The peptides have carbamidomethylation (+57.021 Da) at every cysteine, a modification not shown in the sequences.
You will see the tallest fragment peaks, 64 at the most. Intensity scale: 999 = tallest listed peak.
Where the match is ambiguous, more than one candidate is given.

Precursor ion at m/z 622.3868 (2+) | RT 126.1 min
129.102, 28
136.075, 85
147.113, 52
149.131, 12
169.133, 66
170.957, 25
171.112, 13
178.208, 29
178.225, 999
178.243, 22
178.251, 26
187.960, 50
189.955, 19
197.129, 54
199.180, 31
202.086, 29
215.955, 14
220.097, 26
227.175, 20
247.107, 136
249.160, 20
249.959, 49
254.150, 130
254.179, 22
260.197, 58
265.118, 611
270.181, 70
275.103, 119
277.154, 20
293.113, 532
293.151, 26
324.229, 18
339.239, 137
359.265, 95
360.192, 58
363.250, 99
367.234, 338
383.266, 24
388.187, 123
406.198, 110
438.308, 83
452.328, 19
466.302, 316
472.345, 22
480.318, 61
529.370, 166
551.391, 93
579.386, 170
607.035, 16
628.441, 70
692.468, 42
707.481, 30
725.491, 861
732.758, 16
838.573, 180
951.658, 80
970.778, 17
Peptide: EYLLPVGLVLK, probability 0.99
Share of listed intensity explained: 69% | Cleavages seen: 9 of 10 | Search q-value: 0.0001 | Neutral mass: 1242.759 Da | Residues the ladder does not order: E1-Y2
Peak assignments: y1-H2O 129.10; imm. Y 136.08; y1 147.11; int(PV-CO) 169.13; int(GL) 171.11; int(PV) 197.13; int(LL-CO) 199.18; int(LL) 227.18; int(YL-CO) 249.16; int(PVG) 254.15; y2 260.20; a2 265.12; int(VGL) 270.18; b2-H2O 275.10; int(YL) 277.15; b2 293.11; int(LLP) 324.23; y3 359.27; y7^2 363.25; int(LPVG) 367.23; int(GLVL) 383.27; b3-H2O 388.19; b3 406.20; int(PVGLV) 466.30; y4 472.35; y5 529.37; int(PVGLVL) 579.39; y6 628.44; y7 725.49; y8 838.57; y9 951.66

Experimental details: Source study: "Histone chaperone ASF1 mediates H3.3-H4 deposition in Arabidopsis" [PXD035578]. Species of origin: Arabidopsis thaliana. Sample conditions: strain: Col-0; method: IP-MS, 140 min gradient, Orbitrap. Protein cleavage by trypsin. Frag. method: HCD.